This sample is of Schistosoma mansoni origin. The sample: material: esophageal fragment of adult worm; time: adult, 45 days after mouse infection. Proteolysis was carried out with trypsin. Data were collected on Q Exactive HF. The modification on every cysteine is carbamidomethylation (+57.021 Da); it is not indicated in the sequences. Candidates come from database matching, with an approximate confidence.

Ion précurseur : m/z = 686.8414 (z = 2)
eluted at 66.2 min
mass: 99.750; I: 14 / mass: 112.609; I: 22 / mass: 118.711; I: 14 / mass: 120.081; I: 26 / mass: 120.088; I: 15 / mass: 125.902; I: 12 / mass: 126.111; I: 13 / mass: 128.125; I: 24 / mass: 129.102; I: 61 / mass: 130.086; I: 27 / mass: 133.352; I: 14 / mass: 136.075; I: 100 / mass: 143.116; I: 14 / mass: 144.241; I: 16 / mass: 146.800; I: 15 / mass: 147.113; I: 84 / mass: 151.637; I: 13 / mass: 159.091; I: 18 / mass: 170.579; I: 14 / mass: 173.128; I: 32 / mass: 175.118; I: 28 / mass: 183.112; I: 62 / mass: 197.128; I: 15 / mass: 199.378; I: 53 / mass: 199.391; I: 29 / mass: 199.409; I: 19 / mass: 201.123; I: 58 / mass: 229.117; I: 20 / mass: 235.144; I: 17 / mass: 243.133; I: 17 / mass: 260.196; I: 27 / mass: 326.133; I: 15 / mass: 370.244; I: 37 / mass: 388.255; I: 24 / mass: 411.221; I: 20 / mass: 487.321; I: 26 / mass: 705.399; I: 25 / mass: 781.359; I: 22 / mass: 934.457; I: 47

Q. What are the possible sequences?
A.
1. (pyro)-QVDLNDSMVQIK (prob. 99%)

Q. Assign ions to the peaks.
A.
mz,ion
129.102,y1-H2O
130.086,y1-NH3
147.113,y1
183.112,a2
260.196,y2
326.133,b3
370.244,y3-H2O
388.255,y3
487.321,y4
705.399,y6
934.457,y8

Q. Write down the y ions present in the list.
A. y1, y2, y3, y4, y6 and y8.

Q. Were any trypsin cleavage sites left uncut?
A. No site was missed.